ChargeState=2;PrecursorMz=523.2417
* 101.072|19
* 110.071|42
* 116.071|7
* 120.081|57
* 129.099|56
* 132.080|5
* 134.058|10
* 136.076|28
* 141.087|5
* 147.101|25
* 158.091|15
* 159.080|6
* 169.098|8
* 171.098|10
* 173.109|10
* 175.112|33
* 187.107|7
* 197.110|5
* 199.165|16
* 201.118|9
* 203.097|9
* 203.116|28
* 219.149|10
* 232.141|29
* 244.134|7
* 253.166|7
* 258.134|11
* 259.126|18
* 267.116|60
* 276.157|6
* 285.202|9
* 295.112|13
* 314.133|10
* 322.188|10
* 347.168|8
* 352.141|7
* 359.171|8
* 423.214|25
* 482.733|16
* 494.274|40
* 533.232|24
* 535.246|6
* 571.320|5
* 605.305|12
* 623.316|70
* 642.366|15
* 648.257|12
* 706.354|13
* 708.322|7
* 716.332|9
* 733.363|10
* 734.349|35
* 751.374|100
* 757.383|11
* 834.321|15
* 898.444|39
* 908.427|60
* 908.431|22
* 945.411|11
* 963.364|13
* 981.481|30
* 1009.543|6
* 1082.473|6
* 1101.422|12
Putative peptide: M(ox)FQEATFR (prob. 99%)
Modifications: oxidation on M1 | Calculated monoisotopic mass: 1044.4699 Da | Matched intensity: 39% | Termini: one end was not made by the enzyme | Residues whose order the peaks leave open: A5-T6, F7-R8
Peak identities: 101.07 (immonium Q) | 120.08 (immonium F) | 158.09 (y_1-NH3+) | 267.12 (a_2+) | 295.11 (b_2+) | 322.19 (y_2+) | 359.17 (b_3-CH4SO+) | 494.27 (y_4+) | 605.31 (y_5-H2O+) | 623.32 (y_5+) | 733.36 (y_6-H2O+) | 734.35 (y_6-NH3+) | 751.37 (y_6+) | 898.44 (y_7+)

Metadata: The protease used was trypsin.